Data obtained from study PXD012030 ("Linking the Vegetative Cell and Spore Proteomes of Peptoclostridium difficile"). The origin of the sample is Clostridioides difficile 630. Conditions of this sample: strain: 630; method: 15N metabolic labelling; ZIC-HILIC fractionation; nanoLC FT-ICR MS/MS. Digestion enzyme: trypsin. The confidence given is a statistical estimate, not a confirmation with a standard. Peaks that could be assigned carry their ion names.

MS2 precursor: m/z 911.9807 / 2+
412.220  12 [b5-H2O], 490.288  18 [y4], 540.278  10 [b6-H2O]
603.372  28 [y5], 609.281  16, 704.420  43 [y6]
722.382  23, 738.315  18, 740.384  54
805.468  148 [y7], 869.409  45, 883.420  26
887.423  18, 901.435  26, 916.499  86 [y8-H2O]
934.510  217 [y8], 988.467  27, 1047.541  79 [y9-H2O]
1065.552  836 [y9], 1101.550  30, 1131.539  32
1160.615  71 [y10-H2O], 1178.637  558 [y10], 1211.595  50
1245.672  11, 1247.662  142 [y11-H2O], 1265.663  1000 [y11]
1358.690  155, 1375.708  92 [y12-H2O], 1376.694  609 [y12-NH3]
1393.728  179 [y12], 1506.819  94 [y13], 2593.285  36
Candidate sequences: {"ATGSIQSLMETTLETIK": "firm"}
Modified residues: none | Elemental formula: C77H135N19O29S | Theoretical neutral mass: 1821.9394 Da | Precursor error: +4.1 ppm | Explained intensity: 88% | From protein: Sporulation protein YtfJ (ytfJ, A0A381IA35) | Position in protein: 3-19 | Organism: Clostridioides difficile | Order taken from the database: A1-S4, E14-K17